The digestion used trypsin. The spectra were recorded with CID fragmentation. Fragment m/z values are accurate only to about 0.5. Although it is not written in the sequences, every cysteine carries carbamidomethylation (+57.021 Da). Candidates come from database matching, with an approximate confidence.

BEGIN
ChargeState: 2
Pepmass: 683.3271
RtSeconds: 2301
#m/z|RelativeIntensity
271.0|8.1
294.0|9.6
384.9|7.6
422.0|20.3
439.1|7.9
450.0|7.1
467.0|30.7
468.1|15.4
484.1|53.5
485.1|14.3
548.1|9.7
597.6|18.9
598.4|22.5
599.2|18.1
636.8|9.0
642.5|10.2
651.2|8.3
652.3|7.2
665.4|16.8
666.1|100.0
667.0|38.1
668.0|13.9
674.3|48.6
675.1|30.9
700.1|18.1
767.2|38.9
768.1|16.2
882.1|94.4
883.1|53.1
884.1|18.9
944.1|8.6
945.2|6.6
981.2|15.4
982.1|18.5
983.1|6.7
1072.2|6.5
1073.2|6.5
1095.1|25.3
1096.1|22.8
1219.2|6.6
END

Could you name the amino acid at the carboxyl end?
That is lysine (K).

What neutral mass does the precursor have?
Taking the proton mass 1.00728 off the m/z and then multiplying by 2 gives 1364.640 Da.

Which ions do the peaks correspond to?
y2 at 294.0, y4 at 422.0, y6 at 666.1, y7 at 767.2, y8 at 882.1, y9 at 981.2, y10^2 at 548.1, y11^2 at 597.6, b3 at 271.0, b4 at 384.9, b5 at 484.1, b7 at 700.1, b9 at 944.1, b11 at 1072.2, b12 at 1219.2, b5-17 at 467.0, precursor-18^2 at 674.3, b5 isotope at 485.1, y6 isotope at 667.0, y7 isotope at 768.1, y8 isotope at 883.1, b9 isotope at 945.2

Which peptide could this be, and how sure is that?
GNVNVDTPFGAM(+15.99)K 99%

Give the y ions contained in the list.
y2, y4, y6, y7, y8, y9, y10 and y11.

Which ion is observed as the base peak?
The ion y6 accounts for m/z 666.1: the last 6 residues (PFGAMK), charge 1+.

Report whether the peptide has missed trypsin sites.
No, none.

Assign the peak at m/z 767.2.
m/z 767.2: y7, the last 7 residues (TPFGAMK), charge 1+.